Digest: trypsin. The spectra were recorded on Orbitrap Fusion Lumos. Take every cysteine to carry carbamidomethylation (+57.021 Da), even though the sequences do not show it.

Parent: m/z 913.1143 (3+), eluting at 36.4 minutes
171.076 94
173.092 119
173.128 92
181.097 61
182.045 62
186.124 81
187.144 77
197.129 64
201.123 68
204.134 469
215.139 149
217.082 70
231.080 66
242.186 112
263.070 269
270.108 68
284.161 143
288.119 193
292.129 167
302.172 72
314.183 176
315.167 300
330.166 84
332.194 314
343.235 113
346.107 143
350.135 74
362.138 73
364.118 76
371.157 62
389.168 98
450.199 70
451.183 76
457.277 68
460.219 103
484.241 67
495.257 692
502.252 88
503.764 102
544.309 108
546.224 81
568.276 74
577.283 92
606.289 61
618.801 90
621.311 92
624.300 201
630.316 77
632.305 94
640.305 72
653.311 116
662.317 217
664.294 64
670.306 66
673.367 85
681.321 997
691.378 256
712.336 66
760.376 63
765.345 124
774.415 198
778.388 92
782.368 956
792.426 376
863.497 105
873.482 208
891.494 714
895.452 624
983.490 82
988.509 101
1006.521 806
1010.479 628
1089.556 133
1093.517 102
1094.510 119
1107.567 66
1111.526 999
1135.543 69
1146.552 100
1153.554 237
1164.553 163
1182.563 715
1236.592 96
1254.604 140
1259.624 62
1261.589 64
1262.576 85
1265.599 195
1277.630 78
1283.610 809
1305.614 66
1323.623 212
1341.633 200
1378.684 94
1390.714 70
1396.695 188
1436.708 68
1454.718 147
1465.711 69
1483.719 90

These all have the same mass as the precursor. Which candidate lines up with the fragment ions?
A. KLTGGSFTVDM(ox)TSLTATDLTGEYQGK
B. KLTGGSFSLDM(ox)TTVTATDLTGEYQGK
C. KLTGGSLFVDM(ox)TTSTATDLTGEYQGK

A
Ion types: b and y; matched: 28 for A, 25 for B and 17 for C.

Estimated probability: 99%
Assignments: 204.134 (y(2)) | 332.194 (y(3)) | 495.257 (y(4)) | 624.300 (y(5)) | 681.321 (y(6)) | 782.368 (y(7)) | 895.452 (y(8)) | 1010.479 (y(9)) | 1111.526 (y(10)) | 1182.563 (y(11)) | 1283.610 (y(12)) | 1396.695 (y(13)) | 1483.719 (y(14)) | 242.186 (b(2)) | 343.235 (b(3)) | 457.277 (b(5)) | 544.309 (b(6)) | 691.378 (b(7)) | 792.426 (b(8)) | 891.494 (b(9)) | 1006.521 (b(10)) | 503.764 (b(10)^2+) | 1153.554 (b(11)) | 577.283 (b(11)^2+) | 1254.604 (b(12)) | 1341.633 (b(13)) | 1454.718 (b(14)) | 778.388 (b(15)^2+) | 186.124 (y(2)-H2O) | 314.183 (y(3)-H2O) | 315.167 (y(3)-NH3) | 606.289 (y(5)-H2O) | 664.294 (y(6)-NH3) | 765.345 (y(7)-NH3) | 1093.517 (y(10)-H2O) | 1094.510 (y(10)-NH3) | 1164.553 (y(11)-H2O) | 1265.599 (y(12)-H2O) | 1378.684 (y(13)-H2O) | 1465.711 (y(14)-H2O) | 673.367 (b(7)-H2O) | 774.415 (b(8)-H2O) | 873.482 (b(9)-H2O) | 988.509 (b(10)-H2O) | 1089.556 (b(11)-CH4SO) | 1135.543 (b(11)-H2O) | 568.276 (b(11)-H2O^2+) | 1236.592 (b(12)-H2O) | 618.801 (b(12)-H2O^2+) | 1277.630 (b(13)-CH4SO) | 1323.623 (b(13)-H2O) | 662.317 (b(13)-H2O^2+) | 1390.714 (b(14)-CH4SO) | 1436.708 (b(14)-H2O) | 863.497 (a(9)) | 173.092 (int TA) | 173.128 (int TV-CO) | 187.144 (int LT-CO) | 197.129 (int LT-H2O) | 201.123 (int TV) | 215.139 (int LT) | 217.082 (int TD) | 263.070 (int DM(ox)) | 270.108 (int ATD-H2O) | 284.161 (int TSL-H2O) | 288.119 (int ATD) | 292.129 (int YQ) | 302.172 (int TSL) | 330.166 (int TDL) | 346.107 (int DM(ox)T-H2O) | 350.135 (int GEY) | 362.138 (int VDM(ox)) | 364.118 (int DM(ox)T) | 389.168 (int TATD) | 451.183 (int TGEY)